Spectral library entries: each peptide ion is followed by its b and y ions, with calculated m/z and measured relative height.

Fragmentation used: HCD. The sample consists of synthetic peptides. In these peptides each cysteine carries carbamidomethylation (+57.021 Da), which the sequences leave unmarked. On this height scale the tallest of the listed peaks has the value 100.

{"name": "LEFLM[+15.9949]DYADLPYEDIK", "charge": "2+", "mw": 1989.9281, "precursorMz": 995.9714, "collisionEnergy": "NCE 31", "mz": [147.113, 243.134, 260.197, 375.224, 390.202, 503.286, 504.266, 650.322, 667.330, 744.832, 764.383, 877.467, 928.412, 992.494, 1063.531, 1114.476, 1226.594, 1341.621, 1488.656, 1601.740], "intensity": [7, 61, 13, 13, 39, 6, 11, 4, 6, 1, 100, 34, 2, 22, 34, 4, 18, 21, 11, 2], "ion": ["y1", "b2", "y2", "y3", "b3", "b4", "y4", "b5", "y5", "y12²⁺", "y6", "y7", "b7", "y8", "y9", "b9", "y10", "y11", "y12", "y13"]}

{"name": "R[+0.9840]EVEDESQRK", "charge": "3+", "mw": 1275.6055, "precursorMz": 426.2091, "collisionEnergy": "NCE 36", "mz": [147.113, 259.656, 287.135, 303.214, 324.177, 381.691, 386.203, 431.272, 446.212, 495.746, 518.305, 560.267, 647.347, 762.374, 891.417, 990.485], "intensity": [11, 31, 3, 19, 22, 38, 2, 33, 49, 28, 96, 5, 69, 100, 70, 2], "ion": ["y1", "y4²⁺", "b2", "y2", "y5²⁺", "y6²⁺", "b3", "y3", "y7²⁺", "y8²⁺", "y4", "y9²⁺", "y5", "y6", "y7", "y8"]}

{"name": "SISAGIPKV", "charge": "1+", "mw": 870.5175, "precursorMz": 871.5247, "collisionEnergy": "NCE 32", "mz": [201.123, 246.181, 288.155, 343.234, 416.214, 456.318, 513.340, 529.298, 584.377, 671.409], "intensity": [4, 12, 3, 100, 26, 3, 4, 5, 3, 5], "ion": ["b2", "y2", "b3", "y3", "b5", "y4", "y5", "b6", "y6", "y7"]}

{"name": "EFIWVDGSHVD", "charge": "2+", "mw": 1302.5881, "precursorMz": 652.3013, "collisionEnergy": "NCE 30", "mz": [277.118, 370.172, 390.202, 457.204, 457.704, 514.226, 576.282, 629.253, 728.321, 914.400, 1027.484], "intensity": [97, 19, 24, 6, 9, 30, 7, 75, 81, 100, 20], "ion": ["b2", "y3", "b3", "y4", "y8²⁺", "y5", "b4", "y6", "y7", "y8", "y9"]}

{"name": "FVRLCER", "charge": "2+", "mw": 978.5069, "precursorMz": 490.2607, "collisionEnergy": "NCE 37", "mz": [175.119, 247.144, 304.162, 338.684, 367.192, 403.245, 416.727, 464.192, 516.329, 577.276, 676.360, 733.377, 805.403], "intensity": [100, 26, 10, 1, 13, 33, 19, 35, 12, 90, 22, 2, 27], "ion": ["y1", "b2", "y2", "b5²⁺", "y5²⁺", "b3", "y6²⁺", "y3", "b4", "y4", "b5", "y5", "b6"]}

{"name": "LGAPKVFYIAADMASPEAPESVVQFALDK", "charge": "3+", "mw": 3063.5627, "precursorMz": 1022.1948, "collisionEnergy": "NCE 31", "mz": [147.113, 171.113, 242.150, 262.140, 339.203, 375.224, 438.753, 446.261, 467.298, 495.295, 530.813, 566.366, 593.329, 616.830, 623.845, 713.434, 721.388, 765.396, 820.456, 876.498, 919.525, 989.582, 1006.557, 1060.619, 1073.530, 1135.599, 1176.575, 1232.652, 1246.683, 1303.689, 1377.724, 1432.732, 1529.785, 1535.793, 1616.817], "intensity": [16, 15, 13, 14, 8, 14, 7, 24, 6, 17, 27, 13, 22, 11, 40, 16, 28, 24, 27, 37, 8, 42, 34, 12, 5, 9, 5, 100, 26, 25, 8, 14, 42, 12, 12], "ion": ["y1", "b2", "b3", "y2", "b4", "y3", "b8²⁺", "y4", "b5", "b9²⁺", "b10²⁺", "b6", "y5", "y11²⁺", "b12²⁺", "b7", "y6", "y14²⁺", "y7", "b8", "y8", "b9", "y9", "b10", "b21²⁺", "y10", "y22²⁺", "y11", "b12", "y12", "b13", "y13", "y14", "b15", "y15"]}

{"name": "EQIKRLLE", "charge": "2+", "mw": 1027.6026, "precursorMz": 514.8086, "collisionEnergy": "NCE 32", "mz": [148.060, 258.108, 261.145, 329.716, 384.740, 386.258, 441.282, 450.287, 530.330, 655.389, 658.425, 768.473, 771.509, 881.557], "intensity": [20, 41, 14, 4, 3, 15, 51, 12, 40, 5, 91, 7, 100, 5], "ion": ["y1", "b2", "y2", "y5²⁺", "b6²⁺", "y6²⁺", "b7²⁺", "y7²⁺", "y4", "b5", "y5", "b6", "y6", "b7"]}

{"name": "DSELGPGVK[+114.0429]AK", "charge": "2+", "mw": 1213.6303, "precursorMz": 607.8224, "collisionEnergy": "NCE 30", "mz": [147.113, 203.066, 218.150, 332.109, 357.219, 385.730, 442.272, 445.193, 460.288, 502.214, 506.793, 550.309, 559.356, 616.378, 656.289, 713.430, 770.452, 883.536, 1012.579], "intensity": [5, 11, 7, 42, 12, 6, 6, 6, 17, 6, 2, 2, 4, 6, 1, 63, 100, 27, 3], "ion": ["y1", "b2", "y2", "b3", "y6²⁺", "y7²⁺", "y8²⁺", "b4", "y3", "b5", "y9²⁺", "y10²⁺", "y4", "y5", "b7", "y6", "y7", "y8", "y9"]}